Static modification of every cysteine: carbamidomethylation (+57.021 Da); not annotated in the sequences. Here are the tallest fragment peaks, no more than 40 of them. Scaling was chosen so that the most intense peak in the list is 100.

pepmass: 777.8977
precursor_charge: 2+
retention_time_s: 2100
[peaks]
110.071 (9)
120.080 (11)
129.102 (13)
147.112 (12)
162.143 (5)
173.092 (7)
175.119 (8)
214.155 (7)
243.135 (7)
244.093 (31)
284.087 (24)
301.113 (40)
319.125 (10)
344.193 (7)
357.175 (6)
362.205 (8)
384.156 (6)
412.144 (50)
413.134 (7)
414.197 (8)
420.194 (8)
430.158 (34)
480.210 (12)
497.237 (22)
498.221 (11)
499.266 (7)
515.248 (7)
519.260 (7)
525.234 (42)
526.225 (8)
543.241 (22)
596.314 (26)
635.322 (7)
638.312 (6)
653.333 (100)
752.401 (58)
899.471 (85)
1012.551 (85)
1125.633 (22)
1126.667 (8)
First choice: EGDQILFVGPHQSK
Conf.: secure
Runners-up: none found
Elemental formula: C69H107N19O22
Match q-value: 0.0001
Protein's organism: Toxoplasma gondii
Observed mass: 1553.781 Da
Order taken from the database: E1-Q4, Q12-S13
Annotated peaks:
Imm-H: 110.07
Imm-F: 120.08
y1-H2O: 129.10
y1: 147.11
internal DQ: 244.09
b3-H2O: 284.09
internal GDQ: 301.11
y3-H2O: 344.19
internal DQI: 357.18
y3: 362.21
b4-H2O: 412.14
b4-NH3: 413.13
internal GDQI: 414.20
b4: 430.16
y4: 499.27
a5: 515.25
b5-H2O: 525.23
b5: 543.24
y5: 596.31
y6-H2O: 635.32
b6-H2O: 638.31
y6: 653.33
y7: 752.40
y8: 899.47
y9: 1012.55
y10: 1125.63

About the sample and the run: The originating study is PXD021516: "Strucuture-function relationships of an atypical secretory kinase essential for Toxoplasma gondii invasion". Source organism: Toxoplasma gondii GT1. Enzymatic digestion was performed using trypsin. Acquisition instrument: Q Exactive Plus.